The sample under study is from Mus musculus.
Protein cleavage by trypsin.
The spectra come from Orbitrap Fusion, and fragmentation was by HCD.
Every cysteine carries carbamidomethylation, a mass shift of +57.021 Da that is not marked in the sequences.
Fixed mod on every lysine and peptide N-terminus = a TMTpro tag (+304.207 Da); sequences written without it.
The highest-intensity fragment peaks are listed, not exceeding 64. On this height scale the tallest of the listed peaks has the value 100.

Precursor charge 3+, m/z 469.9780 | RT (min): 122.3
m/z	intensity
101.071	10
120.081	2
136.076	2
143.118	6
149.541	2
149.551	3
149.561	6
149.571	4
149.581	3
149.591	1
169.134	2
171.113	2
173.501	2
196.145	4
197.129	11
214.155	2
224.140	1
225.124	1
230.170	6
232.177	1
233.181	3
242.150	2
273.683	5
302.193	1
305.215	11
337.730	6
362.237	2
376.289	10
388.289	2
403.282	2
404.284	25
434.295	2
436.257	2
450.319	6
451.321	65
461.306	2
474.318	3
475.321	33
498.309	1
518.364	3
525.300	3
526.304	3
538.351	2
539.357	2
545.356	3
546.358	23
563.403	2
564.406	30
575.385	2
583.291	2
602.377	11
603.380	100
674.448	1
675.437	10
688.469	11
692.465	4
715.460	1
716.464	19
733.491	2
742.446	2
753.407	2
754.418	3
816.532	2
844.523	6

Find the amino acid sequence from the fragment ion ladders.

A precursor at m/z 469.9780 with charge 3+ means a neutral mass of 1406.912 Da.

The y series goes from the C-terminus, and its starting value is water plus a proton (19.018):
y1 451.321: +432.303 = K(+304.21)
y2 564.406: +113.085 = L/I
y3 692.465: +128.059 = Q
From: last y ion; to: whole peptide (MH+); difference: 715.45 = a stretch of undetermined residues

b-ion ladder, read starting at the N-terminus, from a single proton (1.007):
b1 404.284: +403.277 = V with the terminal +304.21
b2 475.321: +71.037 = A
b3 546.358: +71.037 = A
b4 603.380: +57.022 = G
b5 716.464: +113.084 = L/I
b6 844.523: +128.059 = Q
Final b -> MH+ less water: 545.39 = a gap that may be K(+304.21) + L/I (this step gives no order)

Matched peptide: VAAGLQIK. Calculated mass: 1406.911 Da. The steps do not tell L from I, so the letters chosen there are not shown by the ladders.

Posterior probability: 0.99
Explained peaks:
Imm-Q: 101.071
internal GL-CO: 143.118
internal GL: 171.113
internal LQ-CO: 214.155
internal LQ: 242.150
intact tag: 305.215
a1: 376.289
y4(2+): 403.282
b1: 404.284
y1-NH3: 434.295
y1: 451.321
b2: 475.321
a3: 518.364
b3: 546.358
y2: 564.406
a4: 575.385
b4: 603.380
y3-NH3: 675.437
a5: 688.469
y3: 692.465
b5: 716.464
a6: 816.532
b6: 844.523